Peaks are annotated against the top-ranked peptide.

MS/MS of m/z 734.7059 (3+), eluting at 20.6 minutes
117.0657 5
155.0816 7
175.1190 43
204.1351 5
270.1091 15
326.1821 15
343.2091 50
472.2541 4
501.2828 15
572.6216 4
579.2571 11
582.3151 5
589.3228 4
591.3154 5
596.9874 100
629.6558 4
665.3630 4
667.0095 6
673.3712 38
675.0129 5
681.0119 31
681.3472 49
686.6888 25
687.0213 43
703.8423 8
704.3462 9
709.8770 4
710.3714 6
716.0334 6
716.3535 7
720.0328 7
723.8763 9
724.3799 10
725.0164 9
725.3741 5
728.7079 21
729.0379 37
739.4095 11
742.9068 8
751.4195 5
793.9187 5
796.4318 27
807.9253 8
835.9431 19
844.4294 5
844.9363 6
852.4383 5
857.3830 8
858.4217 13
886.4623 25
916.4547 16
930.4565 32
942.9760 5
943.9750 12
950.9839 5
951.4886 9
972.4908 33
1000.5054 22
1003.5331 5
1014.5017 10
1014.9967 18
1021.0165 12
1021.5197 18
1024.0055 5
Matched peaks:
- y(1) +R, 175.1190
- y(3) +PA, 343.2091
- y(4) +E, 472.2541
- y(7) +PGL, 739.4095
- y(8) +G, 796.4318
- y(12)^2, 589.3228
- y(14)^2 +PA, 673.3712
- y(15)^2 +R, 751.4195
- y(21)^3, 686.6888
- b(9), 857.3830
- b(15)^2, 703.8423
- b(20)^2, 930.4565
- b(22)^2 +PA, 1014.5017
- y(3)-NH3, 326.1821
- y(15)-NH3^2, 742.9068
- y(17)-NH3^2, 835.9431
- y(18)-NH3^2, 886.4623
- y(19)-NH3^2, 943.9750
- y(20)-NH3^2, 972.4908
- y(21)-NH3^2, 1021.0165
- a(2), 117.0657
- parent-H2O^3, 728.7079
- parent-NH3^3, 729.0379
- internal PG, 155.0816
- internal PGD, 270.1091
- y(21)^3 M+1, 687.0213
- b(15)^2 M+1, 704.3462
- b(22)^2 M+1, 1014.9967
- y(21)-NH3^2 M+1, 1021.5197
Putative peptide: GSPGDTGERPAGPARGPGLEPAR [probable]
Modifications: none
Chemical formula: C91H148N32O32
Calculated monoisotopic mass: 2201.0937 Da
Error: +1.0 ppm
Share of listed intensity explained: 57%

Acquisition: The experiment used HCD for fragmentation. The sample consists of synthetic peptides.